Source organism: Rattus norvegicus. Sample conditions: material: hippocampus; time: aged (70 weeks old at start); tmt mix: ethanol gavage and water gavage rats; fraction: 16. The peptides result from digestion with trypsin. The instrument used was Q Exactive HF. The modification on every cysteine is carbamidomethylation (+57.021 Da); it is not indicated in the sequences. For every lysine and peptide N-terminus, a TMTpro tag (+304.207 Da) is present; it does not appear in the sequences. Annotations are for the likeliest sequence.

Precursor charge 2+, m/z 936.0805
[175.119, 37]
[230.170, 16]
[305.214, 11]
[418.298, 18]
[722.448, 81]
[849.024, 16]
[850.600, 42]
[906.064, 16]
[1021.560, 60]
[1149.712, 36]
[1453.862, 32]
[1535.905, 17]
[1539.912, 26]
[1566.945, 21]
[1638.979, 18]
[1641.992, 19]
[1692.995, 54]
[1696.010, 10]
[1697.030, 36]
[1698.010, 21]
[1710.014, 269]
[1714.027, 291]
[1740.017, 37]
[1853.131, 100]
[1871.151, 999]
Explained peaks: y1 at 175.119; intact tag at 305.214; b1 at 418.298; y3 at 722.448; b7(2+) at 849.024; b2 at 850.600; y6 at 1021.560; b5 at 1149.712; y7 at 1453.862; b7 at 1697.030; precursor at 1871.151
Sequence: LKPSDKDR
Confidence: secure, 99%
Modified residues: only the fixed ones | Precursor mass error: +0.4 ppm | Explained intensity: 60% | Bond coverage: 4 of 7 | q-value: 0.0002 | Source protein: Protein kinase C alpha type (Prkca, P05696) | Residues: 231-238 | Precursor neutral mass: 1870.146 Da | Residues the ladder does not order: P3-D5, K6-D7